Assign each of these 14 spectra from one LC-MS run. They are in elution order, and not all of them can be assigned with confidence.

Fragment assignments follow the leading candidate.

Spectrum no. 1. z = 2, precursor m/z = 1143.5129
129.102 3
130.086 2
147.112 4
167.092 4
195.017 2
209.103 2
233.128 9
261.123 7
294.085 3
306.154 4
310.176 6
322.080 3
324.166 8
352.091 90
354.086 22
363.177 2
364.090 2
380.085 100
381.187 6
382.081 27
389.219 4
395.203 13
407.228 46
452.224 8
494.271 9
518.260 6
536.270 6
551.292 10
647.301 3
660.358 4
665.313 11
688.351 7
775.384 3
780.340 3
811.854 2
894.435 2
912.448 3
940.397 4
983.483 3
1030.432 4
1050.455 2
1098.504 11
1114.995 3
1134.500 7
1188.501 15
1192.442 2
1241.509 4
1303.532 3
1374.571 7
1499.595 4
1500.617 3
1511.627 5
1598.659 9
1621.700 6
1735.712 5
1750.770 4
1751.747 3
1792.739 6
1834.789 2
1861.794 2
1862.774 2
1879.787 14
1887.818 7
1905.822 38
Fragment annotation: y1 +K 147.112, y2 +Y 310.176, y3 +P 407.228, y4 +E 536.270, y5 +E 665.313, y6 +D 780.340, y8 +SY 1030.432, y10 +GT 1188.501, y11 +D 1303.532, y12 +A 1374.571, y13 +H 1511.627, y14 +S 1598.659, y15 +H 1735.712, y16 +V 1834.789, y17 +A 1905.822, y18 2+ +H[Carbamidomethyl] 1050.455, b3 +SVH[Carbamidomethyl] 381.187, b4 +A 452.224, b5 +V 551.292, b6 +H 688.351, b7 +S 775.384, b8 +H 912.448, b9 +A 983.483, b10 +D 1098.504, b15 1621.700, b17 +EE 1879.787, b17 2+ 940.397, y1-H2O 129.102, y1-NH3 130.086, y3-H2O 389.219, y4-H2O 518.260, y5-H2O 647.301, y17-H2O 1887.818, b3-H2O 363.177, b8-H2O 894.435, a6 660.358, precursor-H2O 2+ 1134.500, internal-HA 209.103, internal-PY-CO 233.128, internal-PY 261.123, internal-VHS-H2O 306.154, internal-VHS 324.166, internal-AVHS 395.203
What it could be:
1. SVH[Carbamidomethyl]AVHSHADGTSYDEEPYK 0.70
2. another sequence or form 0.30

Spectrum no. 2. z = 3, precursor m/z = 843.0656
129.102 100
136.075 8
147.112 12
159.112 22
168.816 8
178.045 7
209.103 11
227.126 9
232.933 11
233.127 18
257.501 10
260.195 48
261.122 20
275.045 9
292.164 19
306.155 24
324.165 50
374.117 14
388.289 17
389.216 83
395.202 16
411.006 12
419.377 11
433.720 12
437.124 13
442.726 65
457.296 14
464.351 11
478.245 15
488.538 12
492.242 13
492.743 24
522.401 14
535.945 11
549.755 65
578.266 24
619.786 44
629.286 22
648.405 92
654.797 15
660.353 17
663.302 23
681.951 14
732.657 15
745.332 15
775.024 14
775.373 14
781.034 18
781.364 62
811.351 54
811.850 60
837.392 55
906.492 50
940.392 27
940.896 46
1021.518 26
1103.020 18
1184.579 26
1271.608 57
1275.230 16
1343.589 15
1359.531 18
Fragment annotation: y1 +K 147.112, y2 +I 260.195, y3 +K 388.289, y5 +PY 648.405, y7 +EE 906.492, y8 +D 1021.518, y9 +Y 1184.579, y10 +S 1271.608, y20 3+ 781.034, b3 +SVH 324.165, b4 +A 395.202, b7 +VH[Carbamidomethyl]S 775.373, b9 2+ +HA 492.242, b10 2+ +D 549.755, b11 2+ +G 578.266, b13 +TS 1343.589, b15 2+ +YD 811.351, b17 2+ +EE 940.392, y1-H2O 129.102, b3-H2O 306.155, b12-H2O 2+ 619.786, b13-H2O 2+ 663.302, a2 159.112, precursor-NH3 3+ 837.392, internal-HA 209.103, internal-PY-CO 233.127, internal-PY 261.122, internal-YK 292.164, internal-DEE 374.117, internal-PYK 389.216, Imm-Y 136.075, b15 2+ 13C 811.850, b17 2+ 13C 940.896
What it could be:
1. SVHAVH[Carbamidomethyl]SHADGTSYDEEPYKIK 0.45
2. SVHAVHSH[Carbamidomethyl]ADGTSYDEEPYKIK 0.30
3. another sequence or form 0.25

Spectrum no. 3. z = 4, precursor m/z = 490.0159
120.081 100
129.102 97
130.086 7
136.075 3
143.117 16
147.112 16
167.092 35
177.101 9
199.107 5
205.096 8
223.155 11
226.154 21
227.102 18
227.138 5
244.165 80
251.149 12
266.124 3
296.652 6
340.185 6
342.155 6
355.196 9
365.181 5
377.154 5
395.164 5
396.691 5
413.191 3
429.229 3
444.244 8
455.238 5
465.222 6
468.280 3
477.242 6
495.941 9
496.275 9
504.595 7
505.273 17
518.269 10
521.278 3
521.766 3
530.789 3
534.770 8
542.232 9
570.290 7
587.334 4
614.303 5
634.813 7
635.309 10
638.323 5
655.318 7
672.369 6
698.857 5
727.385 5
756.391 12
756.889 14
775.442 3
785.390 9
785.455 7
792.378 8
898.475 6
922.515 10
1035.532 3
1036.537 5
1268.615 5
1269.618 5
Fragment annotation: y1 +K 147.112, y2 +P 244.165, y4 +AE 444.244, y5 +H[Carbamidomethyl] 638.323, y6 +F 785.390, y7 +I 898.475, y8 +H 1035.532, y8 2+ 518.269, y10 3+ +IH 429.229, y12 2+ +PE 756.391, y12 3+ 504.595, b2 +FG 205.096, b6 672.369, b7 +I 785.455, b8 +H 922.515, b12 3+ 505.273, y1-H2O 129.102, y1-NH3 130.086, y2-H2O 226.154, y2-NH3 227.138, y3-H2O 355.196, y11-H2O 2+ 698.857, b9-H2O 2+ 521.278, a2 177.101, internal-PE-CO 199.107, internal-IH-CO 223.155, internal-PE 227.102, internal-IH 251.149, internal-H[Carbamidomethyl]A 266.124, internal-PEI 340.185, internal-FH[Carbamidomethyl] 342.155, internal-H[Carbamidomethyl]AE-H2O 377.154, internal-H[Carbamidomethyl]AE 395.164, internal-FH[Carbamidomethyl]A 413.191, internal-IFH[Carbamidomethyl] 455.238, internal-IKPE 468.280, internal-PEIH 477.242, internal-FH[Carbamidomethyl]AE 542.232, internal-PEIHH 614.303, internal-PEIHHI 727.385, Imm-F 120.081, y12 2+ 13C 756.889
What it could be:
1. FGIKPEIHHIFH[Carbamidomethyl]AEPK 0.75
2. another sequence or form 0.25

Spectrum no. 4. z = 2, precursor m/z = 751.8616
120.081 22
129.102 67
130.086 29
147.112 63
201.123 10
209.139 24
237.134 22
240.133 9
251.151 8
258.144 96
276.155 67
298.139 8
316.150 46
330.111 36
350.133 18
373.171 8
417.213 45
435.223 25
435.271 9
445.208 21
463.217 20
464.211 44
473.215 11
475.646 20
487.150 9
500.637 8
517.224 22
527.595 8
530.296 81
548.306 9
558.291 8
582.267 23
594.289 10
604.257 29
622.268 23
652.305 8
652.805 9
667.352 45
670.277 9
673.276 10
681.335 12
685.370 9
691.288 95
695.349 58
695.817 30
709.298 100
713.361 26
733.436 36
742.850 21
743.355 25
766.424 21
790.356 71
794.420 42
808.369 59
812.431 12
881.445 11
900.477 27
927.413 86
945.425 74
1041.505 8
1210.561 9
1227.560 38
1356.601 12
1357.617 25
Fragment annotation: none
What it could be: none found

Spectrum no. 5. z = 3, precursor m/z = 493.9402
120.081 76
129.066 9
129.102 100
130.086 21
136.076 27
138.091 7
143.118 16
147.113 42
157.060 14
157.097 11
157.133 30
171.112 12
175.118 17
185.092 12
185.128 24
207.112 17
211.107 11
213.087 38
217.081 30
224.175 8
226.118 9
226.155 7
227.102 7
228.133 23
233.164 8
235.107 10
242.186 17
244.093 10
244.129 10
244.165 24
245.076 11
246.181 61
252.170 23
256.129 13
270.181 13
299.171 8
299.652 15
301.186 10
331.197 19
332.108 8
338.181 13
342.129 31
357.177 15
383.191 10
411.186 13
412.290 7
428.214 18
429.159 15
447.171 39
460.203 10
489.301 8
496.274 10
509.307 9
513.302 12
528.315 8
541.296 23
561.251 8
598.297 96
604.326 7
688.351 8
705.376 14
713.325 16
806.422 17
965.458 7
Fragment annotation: y1 +K 147.113, y2 +V 246.181, y4 +KD 489.301, y5 +D 604.326, y6 +T 705.376, y7 +T 806.422, b2 +KI 242.186, b4 +GL 412.290, y1-H2O 129.102, y1-NH3 130.086, y6-NH3 688.351, b2-H2O 224.175, b5-H2O 509.307, internal-TDKD 460.203, Imm-F 120.081
What it could be:
1. KIGLS[Formyl]FTTDKDVK 0.45
2. [Formyl]-KIGLSFTTDKDVK 0.40
3. another sequence or form 0.15

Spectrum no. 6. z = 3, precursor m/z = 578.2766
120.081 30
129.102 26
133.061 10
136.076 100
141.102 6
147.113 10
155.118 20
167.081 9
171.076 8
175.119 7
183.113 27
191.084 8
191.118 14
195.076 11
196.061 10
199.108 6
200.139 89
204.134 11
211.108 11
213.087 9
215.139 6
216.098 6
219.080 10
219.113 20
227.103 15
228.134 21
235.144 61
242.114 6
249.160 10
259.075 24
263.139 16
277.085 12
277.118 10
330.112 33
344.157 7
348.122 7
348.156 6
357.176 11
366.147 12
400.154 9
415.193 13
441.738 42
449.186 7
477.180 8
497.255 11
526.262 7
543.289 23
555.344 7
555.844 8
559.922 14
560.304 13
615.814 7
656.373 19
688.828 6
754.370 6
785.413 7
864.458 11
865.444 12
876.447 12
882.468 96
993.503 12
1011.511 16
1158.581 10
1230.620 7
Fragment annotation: y1 +K 147.113, y2 +G 204.134, y4 +D[Dehydrated]N 415.193, y5 +K 543.289, y6 +I 656.373, y7 +E 785.413, y8 +P 882.468, y8 2+ 441.738, y9 +E 1011.511, y10 +F 1158.581, y12 2+ +M[Oxidation]A 688.828, b2 +NL 228.134, b3 +E 357.176, y1-H2O 129.102, y5-NH3 526.262, y8-H2O 864.458, y8-NH3 865.444, y9-H2O 993.503, y9-H2O 2+ 497.255, b2-NH3 211.108, a2 200.139, internal-M[Oxidation]A-CO 191.084, internal-AF-CO 191.118, internal-EP-CO 199.108, internal-M[Oxidation]A 219.080, internal-AF 219.113, internal-EP 227.103, internal-EM[Oxidation]-H2O 259.075, internal-EM[Oxidation] 277.085, internal-FE 277.118, internal-EM[Oxidation]A-H2O 330.112, internal-EM[Oxidation]A 348.122, internal-AFE 348.156, internal-M[Oxidation]AF 366.147, Imm-F 120.081
What it could be:
1. NLEM[Oxidation]AFEPEIKD[Dehydrated]NGK 0.90
Calculated mass: 1731.8138 Da

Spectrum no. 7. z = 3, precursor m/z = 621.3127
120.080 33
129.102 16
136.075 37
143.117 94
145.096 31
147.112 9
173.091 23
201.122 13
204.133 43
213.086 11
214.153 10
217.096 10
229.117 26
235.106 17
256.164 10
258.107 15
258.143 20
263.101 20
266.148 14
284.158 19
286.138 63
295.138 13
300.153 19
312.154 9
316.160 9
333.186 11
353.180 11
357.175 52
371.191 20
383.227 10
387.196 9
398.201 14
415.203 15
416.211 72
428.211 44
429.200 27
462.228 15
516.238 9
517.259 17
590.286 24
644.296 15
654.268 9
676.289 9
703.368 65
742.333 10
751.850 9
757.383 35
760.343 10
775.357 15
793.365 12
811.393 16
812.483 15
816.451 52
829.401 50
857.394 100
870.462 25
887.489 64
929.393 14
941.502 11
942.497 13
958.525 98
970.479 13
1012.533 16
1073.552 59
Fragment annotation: y1 +K 147.112, y2 +G 204.133, y4 +PD 416.211, y5 +T 517.259, y7 +S[Formyl]Q 760.343, y8 +P 857.394, y8 2+ 429.200, y9 +L 970.479, b2 +TA 173.091, b8 793.365, y1-H2O 129.102, y4-H2O 398.201, y7-H2O 742.333, b7-H2O 676.289, b8-H2O 775.357, a2 145.096, internal-PSV-H2O 266.148, internal-PSV 284.158, internal-SPSV 371.191, internal-PSVV 383.227, internal-PS[Formyl]QTPD 654.268, Imm-Y 136.075
What it could be:
1. TAYSSPSVVLPS[Formyl]QTPDGK 0.85
2. another sequence or form 0.15
Calculated mass: 1860.9105 Da

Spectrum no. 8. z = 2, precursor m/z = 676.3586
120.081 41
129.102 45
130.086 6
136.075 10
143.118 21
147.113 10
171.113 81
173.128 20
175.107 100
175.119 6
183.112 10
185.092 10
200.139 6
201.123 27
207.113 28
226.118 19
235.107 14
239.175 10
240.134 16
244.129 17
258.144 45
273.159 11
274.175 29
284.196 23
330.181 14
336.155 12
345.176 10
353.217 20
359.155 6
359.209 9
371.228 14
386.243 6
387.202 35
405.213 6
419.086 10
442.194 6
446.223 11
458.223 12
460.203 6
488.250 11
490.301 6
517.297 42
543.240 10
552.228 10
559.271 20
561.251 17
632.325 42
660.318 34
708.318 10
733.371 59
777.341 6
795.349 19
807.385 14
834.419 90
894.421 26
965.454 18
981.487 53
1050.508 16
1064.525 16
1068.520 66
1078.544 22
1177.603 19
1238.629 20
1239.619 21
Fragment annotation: none
What it could be: unknown

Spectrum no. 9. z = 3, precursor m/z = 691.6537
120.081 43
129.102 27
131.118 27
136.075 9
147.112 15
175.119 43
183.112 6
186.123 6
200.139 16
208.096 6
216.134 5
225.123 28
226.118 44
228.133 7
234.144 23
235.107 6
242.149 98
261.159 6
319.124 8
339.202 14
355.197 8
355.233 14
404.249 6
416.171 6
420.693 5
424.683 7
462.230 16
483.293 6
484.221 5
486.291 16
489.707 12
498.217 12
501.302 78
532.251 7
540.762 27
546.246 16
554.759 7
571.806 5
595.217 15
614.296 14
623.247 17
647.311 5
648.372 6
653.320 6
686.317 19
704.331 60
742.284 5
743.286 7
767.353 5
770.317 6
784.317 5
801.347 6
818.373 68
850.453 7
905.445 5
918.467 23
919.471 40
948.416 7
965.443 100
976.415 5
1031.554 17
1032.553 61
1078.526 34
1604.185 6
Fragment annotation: y1 +R 175.119, y4 +ATD 462.230, y6 +GQ 647.311, y7 +G 704.331, y8 +N 818.373, y9 +F 965.443, y10 +L 1078.526, b5 623.247, b6 +F 770.317, b8 2+ +PQ 498.217, b9 2+ +L 554.759, y7-H2O 686.317, y8-NH3 801.347, y9-NH3 948.416, b8-NH3 2+ 489.707, b9-NH3 2+ 546.246, internal-PQL 339.202, Imm-F 120.081, Imm-Y 136.075
What it could be:
1. M[Oxidation]SYKD[Dehydrated]FPQLFNGGQATDR 0.80
2. M[Oxidation]S[Dehydrated]YKDFPQLFNGGQATDR 0.10

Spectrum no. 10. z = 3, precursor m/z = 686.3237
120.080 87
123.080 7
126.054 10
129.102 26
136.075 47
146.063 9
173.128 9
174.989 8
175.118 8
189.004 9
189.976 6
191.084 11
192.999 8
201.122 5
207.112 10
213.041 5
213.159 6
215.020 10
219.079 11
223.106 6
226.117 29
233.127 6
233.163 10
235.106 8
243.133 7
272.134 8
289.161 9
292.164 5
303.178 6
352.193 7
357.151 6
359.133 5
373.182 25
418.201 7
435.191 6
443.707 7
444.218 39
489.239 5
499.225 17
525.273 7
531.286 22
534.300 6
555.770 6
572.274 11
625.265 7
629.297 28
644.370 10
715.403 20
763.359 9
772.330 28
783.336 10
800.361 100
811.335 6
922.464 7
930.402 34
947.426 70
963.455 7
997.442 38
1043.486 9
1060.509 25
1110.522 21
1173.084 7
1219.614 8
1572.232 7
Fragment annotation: y1 +R 175.118, y2 +D[Dehydrated] 272.134, y3 +T 373.182, y4 +A 444.218, y5 +Q 572.274, y6 +G 629.297, y8 +NG 800.361, y9 +F 947.426, y10 +L 1060.509, y17 2+ 963.455, b2 +MS 219.079, b5 +YKD 625.265, b6 +F 772.330, b7 2+ +P 435.191, b8 +Q 997.442, b8 2+ 499.225, b9 +L 1110.522, b9 2+ 555.770, y8-NH3 783.336, y9-NH3 930.402, y10-NH3 1043.486, a2 191.084, internal-PQ 226.117, internal-YK 292.164, internal-NGGQ 357.151, Imm-F 120.080, Imm-Y 136.075
What it could be:
1. MSYKDFPQLFNGGQATD[Dehydrated]R 0.85
2. another sequence or form 0.15
Calculated mass: 2055.9473 Da

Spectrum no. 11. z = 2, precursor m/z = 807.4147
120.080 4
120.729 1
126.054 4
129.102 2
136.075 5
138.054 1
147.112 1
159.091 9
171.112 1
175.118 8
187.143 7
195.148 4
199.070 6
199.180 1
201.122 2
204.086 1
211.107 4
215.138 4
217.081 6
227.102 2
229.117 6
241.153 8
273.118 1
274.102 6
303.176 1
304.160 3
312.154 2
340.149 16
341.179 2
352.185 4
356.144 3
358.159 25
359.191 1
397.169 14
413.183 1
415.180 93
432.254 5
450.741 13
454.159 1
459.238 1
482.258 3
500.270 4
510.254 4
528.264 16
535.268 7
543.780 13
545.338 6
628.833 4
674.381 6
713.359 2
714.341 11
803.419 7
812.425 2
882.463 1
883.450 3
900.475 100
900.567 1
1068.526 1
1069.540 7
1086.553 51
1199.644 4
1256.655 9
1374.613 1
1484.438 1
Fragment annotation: y1 +R 175.118, y2 +E 304.160, y3 +K 432.254, y4 +I 545.338, y5 +E 674.381, y6 +E 803.419, y7 +P 900.475, y7 2+ 450.741, y8 +W 1086.553, y8 2+ 543.780, y9 +I 1199.644, y10 +G 1256.655, y10 2+ 628.833, b2 +[Formyl]-IS 229.117, b3 +E 358.159, b4 +G 415.180, b5 +I 528.264, b6 +W 714.341, y7-H2O 882.463, y7-NH3 883.450, y8-NH3 2+ 535.268, b2-H2O 211.107, b3-H2O 340.149, b4-H2O 397.169, b5-H2O 510.254, a2 201.122, a5 500.270, internal-GI 171.112, internal-SE-H2O 199.070, internal-SE 217.081, internal-PE 227.102, internal-SEG 274.102, internal-PEE 356.144, internal-WPE 413.183, Imm-W 159.091
What it could be:
1. [Formyl]-ISEGIWPEEIKER 0.80
2. IS[Formyl]EGIWPEEIKER 0.05

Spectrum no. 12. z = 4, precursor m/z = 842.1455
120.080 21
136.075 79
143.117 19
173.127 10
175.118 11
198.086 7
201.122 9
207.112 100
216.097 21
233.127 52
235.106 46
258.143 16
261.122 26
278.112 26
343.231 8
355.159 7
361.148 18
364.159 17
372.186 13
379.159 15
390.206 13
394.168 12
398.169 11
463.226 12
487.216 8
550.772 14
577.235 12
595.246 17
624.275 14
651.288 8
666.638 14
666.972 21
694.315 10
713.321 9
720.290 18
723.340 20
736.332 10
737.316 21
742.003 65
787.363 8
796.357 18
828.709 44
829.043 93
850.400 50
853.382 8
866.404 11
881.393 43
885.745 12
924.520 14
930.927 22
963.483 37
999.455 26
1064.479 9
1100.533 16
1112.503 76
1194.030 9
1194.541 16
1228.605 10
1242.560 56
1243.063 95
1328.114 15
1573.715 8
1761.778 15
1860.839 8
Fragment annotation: y1 +R 175.118, y3 +TN 390.206, y5 +W[Dioxidation]E 737.316, y6 +L 850.400, y7 +L 963.483, y8 +H 1100.533, y8 2+ 550.772, y9 +Q 1228.605, y12 +SEE 1573.715, y12 2+ 787.363, y14 +GM 1761.778, y14 2+ 881.393, y15 +V 1860.839, y15 2+ 930.927, y16 2+ +H 999.455, y16 3+ 666.638, y18 2+ +PE 1112.503, y18 3+ 742.003, y19 2+ +Y 1194.030, y19 3+ 796.357, y20 2+ +P 1242.560, y20 3+ 828.709, y21 3+ +I 866.404, b2 +SF 235.106, b3 +Y 398.169, b27 3+ 1064.479, y5-NH3 720.290, b5-H2O 595.246, b6-H2O 694.315, a2 207.112, internal-TV-CO 173.127, internal-NT-H2O 198.086, internal-TV 201.122, internal-NT 216.097, internal-PY-CO 233.127, internal-TVG 258.143, internal-PY 261.122, internal-YN 278.112, internal-YNT-H2O 361.148, internal-PEH 364.159, internal-NTVG 372.186, internal-YNT 379.159, internal-PEHV 463.226, internal-PYPE 487.216, internal-PYPEH 624.275, internal-PEHVGM 651.288, internal-PYPEHV 723.340, Imm-F 120.080, Imm-Y 136.075, y16 3+ 13C 666.972, y20 3+ 13C 829.043, y19 2+ 13C 1194.541, y20 2+ 13C 1243.063
What it could be:
1. SFYNTVGIPYPEHVGMSEEQHLLW[Dioxidation]ETNR 0.85
2. another sequence or form 0.15
Calculated mass: 3364.5459 Da

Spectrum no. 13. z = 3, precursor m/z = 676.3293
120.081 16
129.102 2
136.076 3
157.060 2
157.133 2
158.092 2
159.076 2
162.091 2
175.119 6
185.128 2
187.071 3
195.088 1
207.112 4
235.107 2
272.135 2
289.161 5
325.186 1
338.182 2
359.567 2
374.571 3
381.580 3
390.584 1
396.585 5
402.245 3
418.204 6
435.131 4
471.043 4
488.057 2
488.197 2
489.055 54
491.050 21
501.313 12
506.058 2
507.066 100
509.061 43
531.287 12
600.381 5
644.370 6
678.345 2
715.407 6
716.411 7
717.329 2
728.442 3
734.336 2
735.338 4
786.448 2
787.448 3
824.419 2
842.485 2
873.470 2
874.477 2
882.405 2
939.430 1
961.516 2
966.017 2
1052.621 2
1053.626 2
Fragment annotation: y1 +R 175.119, y2 +N 289.161, y3 +E 418.204, y4 +L 531.287, y5 +L 644.370, y6 +A 715.407, y7 +A 786.448, y8 +S 873.470, b4 488.197, b6 +FV 734.336, y1-NH3 158.092, y2-NH3 272.135, a1 129.102, Imm-F 120.081, y8 13C 874.477
What it could be:
1. K[Formyl]SEDFVFGESSAALLENR 0.50
2. KS[Formyl]EDFVFGESSAALLENR 0.25
3. [Formyl]-KSEDFVFGESSAALLENR 0.15

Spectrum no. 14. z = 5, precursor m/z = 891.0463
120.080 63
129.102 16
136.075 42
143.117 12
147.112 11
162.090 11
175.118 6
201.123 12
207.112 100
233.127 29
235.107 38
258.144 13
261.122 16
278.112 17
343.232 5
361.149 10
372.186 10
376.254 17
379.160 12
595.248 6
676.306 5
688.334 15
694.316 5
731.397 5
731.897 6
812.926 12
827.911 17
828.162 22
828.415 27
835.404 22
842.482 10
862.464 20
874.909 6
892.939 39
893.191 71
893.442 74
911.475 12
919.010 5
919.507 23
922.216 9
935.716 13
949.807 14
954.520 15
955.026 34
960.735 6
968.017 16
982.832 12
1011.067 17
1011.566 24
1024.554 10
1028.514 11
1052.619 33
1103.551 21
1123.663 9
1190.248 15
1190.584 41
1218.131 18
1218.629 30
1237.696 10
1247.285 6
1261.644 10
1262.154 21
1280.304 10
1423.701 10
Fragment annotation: y1 +K 147.112, y3 +TK 376.254, y15 2+ 911.475, y16 2+ +L 968.017, y17 2+ +L 1024.554, y24 2+ 1423.701, y28 3+ 1103.551, y30 3+ +PY 1190.248, b2 +SF 235.107, y1-H2O 129.102, b5-H2O 595.248, b6-H2O 694.316, a2 207.112, internal-TVG 258.144, internal-YNT-H2O 361.149, internal-NTVG 372.186, internal-YNT 379.160, Imm-F 120.080, Imm-Y 136.075, y30 3+ 13C 1190.584
What it could be:
1. SFYNTVGIPYPEHVGMSEEQHLLWETNRLPLSAYDTKK isolated at M+1 0.60
2. another sequence or form 0.40

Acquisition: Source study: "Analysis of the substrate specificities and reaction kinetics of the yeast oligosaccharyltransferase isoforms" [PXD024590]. Species of origin: Saccharomyces cerevisiae. Sample conditions: strain: BY4742 derivative; material: purified oligosaccharyltransferase complex; genotype: OST3 complex only (ost6 deletion, OST3 overexpression, OST4-1D4 tag); extract: tryptic peptides, EndoH deglycosylated. The digest was prepared with trypsin. How were the spectra acquired? On Q Exactive, using HCD.